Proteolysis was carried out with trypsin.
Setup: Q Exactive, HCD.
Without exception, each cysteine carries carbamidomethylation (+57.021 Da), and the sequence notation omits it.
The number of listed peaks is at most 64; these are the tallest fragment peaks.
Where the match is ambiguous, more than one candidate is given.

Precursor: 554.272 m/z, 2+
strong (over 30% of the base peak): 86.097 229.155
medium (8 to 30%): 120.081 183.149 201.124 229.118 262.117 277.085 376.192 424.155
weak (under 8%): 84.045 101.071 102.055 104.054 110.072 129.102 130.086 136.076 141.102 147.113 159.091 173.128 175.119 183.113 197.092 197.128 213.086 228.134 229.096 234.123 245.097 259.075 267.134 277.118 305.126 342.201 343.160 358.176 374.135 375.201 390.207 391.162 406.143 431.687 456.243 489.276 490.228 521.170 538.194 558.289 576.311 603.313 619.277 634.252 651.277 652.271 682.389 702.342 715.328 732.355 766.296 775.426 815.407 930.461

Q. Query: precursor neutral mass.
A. Taking the proton mass 1.00728 off the m/z and then multiplying by 2 gives 1106.529 Da.

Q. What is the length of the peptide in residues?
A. Its length is 9 residues.

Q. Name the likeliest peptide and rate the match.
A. LDINFEM[+15.9949]PL [near certain]

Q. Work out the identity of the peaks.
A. 84.045 (immonium E-H2O), 86.097 (immonium L/I), 102.055 (immonium E), 104.054 (immonium M), 120.081 (immonium F), 201.124 (a2+), 228.134 (internal-IN), 229.118 (b2+), 229.155 (y2+), 234.123 (internal-NF-CO), 245.097 (internal-M[+15.9949]P), 259.075 (internal-EM[+15.9949]-H2O), 262.117 (internal-NF), 277.085 (internal-EM[+15.9949]), 277.118 (internal-FE), 342.201 (b3+), 343.160 (internal-DIN), 358.176 (y3-H2O+), 374.135 (internal-EM[+15.9949]P), 375.201 (internal-INF), 376.192 (y3+), 391.162 (internal-NFE), 406.143 (internal-FEM[+15.9949]-H2O), 424.155 (internal-FEM[+15.9949]), 456.243 (b4+), 490.228 (internal-DINF), 538.194 (internal-NFEM[+15.9949]), 603.313 (b5+), 702.342 (y6-CH4SO+), 715.328 (b6-NH3+), 732.355 (b6+), 930.461 (y8-CH4SO+)